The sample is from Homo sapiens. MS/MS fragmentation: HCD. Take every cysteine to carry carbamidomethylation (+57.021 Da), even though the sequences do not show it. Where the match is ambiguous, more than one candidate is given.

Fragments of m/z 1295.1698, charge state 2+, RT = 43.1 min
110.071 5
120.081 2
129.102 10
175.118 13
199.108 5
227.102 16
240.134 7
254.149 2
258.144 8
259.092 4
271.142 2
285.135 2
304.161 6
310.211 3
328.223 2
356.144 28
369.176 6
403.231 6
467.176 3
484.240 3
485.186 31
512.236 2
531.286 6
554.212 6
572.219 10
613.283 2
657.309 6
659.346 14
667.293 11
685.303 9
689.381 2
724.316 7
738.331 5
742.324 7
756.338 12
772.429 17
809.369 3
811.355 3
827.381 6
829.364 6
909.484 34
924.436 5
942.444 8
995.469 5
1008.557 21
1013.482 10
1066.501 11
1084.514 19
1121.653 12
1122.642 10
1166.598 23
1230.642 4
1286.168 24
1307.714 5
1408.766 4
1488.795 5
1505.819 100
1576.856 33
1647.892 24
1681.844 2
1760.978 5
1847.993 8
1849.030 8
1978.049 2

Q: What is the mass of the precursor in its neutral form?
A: 2588.325 Da, obtained as 2 × (m/z − 1.00728).

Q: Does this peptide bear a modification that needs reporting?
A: No, none to report.

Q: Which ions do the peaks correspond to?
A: y1 +R = 175.118, y2 +E = 304.161, y3 +V = 403.231, y4 +Q = 531.286, y5 +Q = 659.346, y6 +L = 772.429, y7 +H = 909.484, y8 +V = 1008.557, y10 +WL = 1307.714, y11 +T = 1408.766, y12 +P = 1505.819, y13 +A = 1576.856, y14 +A = 1647.892, y15 +L = 1760.978, y16 +S = 1847.993, y20^2+ = 1166.598, y21^2+ +K = 1230.642, b2 +EK = 258.144, b4 +PE = 484.240, b5 +E = 613.283, b6 +E = 742.324, b7 +S = 829.364, b8 +L = 942.444, b9 +A = 1013.482, b10 +A = 1084.514, y12-NH3 = 1488.795, b2-H2O = 240.134, b6-H2O = 724.316, b8-H2O = 924.436, b9-H2O = 995.469, b10-H2O = 1066.501, precursor-H2O^2+ = 1286.168, internal PT = 199.108, internal PE = 227.102, internal EE = 259.092, internal PEE = 356.144, internal PEEE = 485.186, internal PEEES = 572.219, internal PEEESL = 685.303, Imm-H = 110.071

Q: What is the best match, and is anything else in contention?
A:
- EKPEEESLAAPTWLVHLQQVER [near certain, 99%]